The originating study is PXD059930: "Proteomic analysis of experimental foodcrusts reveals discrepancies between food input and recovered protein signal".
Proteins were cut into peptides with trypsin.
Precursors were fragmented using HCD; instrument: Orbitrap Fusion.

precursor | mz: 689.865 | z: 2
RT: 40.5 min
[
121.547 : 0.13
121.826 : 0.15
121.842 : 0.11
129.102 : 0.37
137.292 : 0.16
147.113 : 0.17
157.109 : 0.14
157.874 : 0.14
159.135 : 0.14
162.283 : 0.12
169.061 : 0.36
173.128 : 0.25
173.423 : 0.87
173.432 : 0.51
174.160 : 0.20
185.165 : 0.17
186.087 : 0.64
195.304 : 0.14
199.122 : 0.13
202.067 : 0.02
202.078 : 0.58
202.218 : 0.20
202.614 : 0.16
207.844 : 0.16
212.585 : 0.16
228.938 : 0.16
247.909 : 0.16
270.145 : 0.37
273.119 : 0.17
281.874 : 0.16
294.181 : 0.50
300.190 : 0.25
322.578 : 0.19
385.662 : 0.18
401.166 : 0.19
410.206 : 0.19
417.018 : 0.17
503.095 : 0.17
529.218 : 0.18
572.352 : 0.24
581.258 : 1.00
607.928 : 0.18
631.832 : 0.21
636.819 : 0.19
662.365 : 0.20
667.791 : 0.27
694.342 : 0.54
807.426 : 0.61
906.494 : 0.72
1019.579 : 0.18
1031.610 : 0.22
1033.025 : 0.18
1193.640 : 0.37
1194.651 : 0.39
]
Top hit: GQSSLVLIGDDFK (prob. 99%)
PTMs: none
Molecular formula: C61H99N15O21
Monoisotopic mass: 1377.7140 Da
Explained intensity: 44%
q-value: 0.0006
Protein match: Myomesin-2-like (LOC106612511, A0A1S3SXW2)
Species: Salmo salar
Observed mass: 1377.715 Da
Residues whose order the peaks leave open: G1-Q2, G9-D11
Ion assignments: 581.258: y5; 906.494: y8; 186.087: b2; 807.426: y7; 694.342: y6; 294.181: y2; 1194.651: y11 13C; 129.102: y1-H2O; 1193.640: y11; 169.061: b2-NH3; 300.190: internal SLV; 401.166: internal IGDD; 1019.579: y9; 147.113: y1; 273.119: b3